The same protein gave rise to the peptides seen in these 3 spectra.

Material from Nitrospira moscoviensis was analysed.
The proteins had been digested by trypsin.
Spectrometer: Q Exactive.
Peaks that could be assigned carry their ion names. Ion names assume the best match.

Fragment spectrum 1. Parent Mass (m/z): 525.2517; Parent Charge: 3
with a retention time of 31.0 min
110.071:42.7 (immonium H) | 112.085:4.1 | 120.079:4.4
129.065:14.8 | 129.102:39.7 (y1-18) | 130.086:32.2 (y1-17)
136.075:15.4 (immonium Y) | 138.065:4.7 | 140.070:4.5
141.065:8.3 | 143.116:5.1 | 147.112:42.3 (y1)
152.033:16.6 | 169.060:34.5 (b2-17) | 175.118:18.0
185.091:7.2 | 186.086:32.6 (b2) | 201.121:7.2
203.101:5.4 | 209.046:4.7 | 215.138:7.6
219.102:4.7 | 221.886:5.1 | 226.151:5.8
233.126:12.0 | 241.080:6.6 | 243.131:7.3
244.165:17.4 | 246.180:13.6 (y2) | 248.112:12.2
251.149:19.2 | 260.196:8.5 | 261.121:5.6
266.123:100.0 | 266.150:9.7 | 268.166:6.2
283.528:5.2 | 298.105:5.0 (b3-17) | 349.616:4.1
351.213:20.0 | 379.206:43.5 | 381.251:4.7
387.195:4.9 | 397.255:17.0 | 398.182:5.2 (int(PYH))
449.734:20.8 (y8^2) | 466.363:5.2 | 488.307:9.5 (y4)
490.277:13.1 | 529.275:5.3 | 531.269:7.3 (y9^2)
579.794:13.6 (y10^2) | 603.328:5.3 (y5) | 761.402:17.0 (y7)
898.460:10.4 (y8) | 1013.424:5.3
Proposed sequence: GQETPYHGTDELVK (99%)

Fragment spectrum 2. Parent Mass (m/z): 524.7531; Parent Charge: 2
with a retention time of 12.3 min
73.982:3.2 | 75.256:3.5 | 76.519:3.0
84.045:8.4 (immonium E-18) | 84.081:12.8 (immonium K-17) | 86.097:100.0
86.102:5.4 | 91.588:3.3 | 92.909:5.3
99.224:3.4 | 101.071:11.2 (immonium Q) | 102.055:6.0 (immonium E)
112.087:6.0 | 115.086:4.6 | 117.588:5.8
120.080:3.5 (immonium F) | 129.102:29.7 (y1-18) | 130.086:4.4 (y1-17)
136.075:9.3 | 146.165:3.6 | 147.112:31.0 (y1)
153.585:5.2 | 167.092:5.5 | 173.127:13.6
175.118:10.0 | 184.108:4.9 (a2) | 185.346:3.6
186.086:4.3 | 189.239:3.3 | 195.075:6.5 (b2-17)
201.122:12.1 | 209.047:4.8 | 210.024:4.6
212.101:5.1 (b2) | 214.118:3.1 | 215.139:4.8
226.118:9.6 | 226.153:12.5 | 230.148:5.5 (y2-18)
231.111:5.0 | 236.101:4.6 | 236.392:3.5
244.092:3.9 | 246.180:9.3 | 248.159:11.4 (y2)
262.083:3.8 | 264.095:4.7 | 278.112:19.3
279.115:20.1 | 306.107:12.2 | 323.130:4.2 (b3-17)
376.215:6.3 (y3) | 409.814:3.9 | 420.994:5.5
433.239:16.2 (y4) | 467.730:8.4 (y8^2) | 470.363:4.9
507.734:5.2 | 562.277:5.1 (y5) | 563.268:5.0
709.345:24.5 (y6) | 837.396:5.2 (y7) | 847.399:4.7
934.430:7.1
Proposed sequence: NPQFEGQTK (99%)

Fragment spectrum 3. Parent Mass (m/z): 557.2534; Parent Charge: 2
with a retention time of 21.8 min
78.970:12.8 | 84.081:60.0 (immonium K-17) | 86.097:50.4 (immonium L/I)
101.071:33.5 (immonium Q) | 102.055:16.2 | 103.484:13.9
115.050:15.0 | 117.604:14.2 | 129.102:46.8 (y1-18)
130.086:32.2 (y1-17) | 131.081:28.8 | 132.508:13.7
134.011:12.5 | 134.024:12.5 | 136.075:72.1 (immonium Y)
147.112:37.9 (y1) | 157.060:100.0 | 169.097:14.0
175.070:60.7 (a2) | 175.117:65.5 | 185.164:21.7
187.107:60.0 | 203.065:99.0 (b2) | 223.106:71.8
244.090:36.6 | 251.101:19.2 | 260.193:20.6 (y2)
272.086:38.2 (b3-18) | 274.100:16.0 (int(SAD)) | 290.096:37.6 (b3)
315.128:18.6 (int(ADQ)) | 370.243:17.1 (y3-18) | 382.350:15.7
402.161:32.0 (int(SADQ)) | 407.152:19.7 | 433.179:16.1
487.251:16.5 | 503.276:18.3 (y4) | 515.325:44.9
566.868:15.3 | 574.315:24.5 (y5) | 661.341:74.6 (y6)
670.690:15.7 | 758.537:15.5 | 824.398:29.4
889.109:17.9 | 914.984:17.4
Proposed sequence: SDSYSADQIK (99%)

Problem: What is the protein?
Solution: DNA gyrase subunit B (gyrB, A0A0K2G792).

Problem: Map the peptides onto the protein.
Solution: SDSYSADQIK (12-21), NPQFEGQTK (337-345), GQETPYHGTDELVK (729-742).

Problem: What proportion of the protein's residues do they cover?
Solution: covered=33; length=822 residues; coverage=4%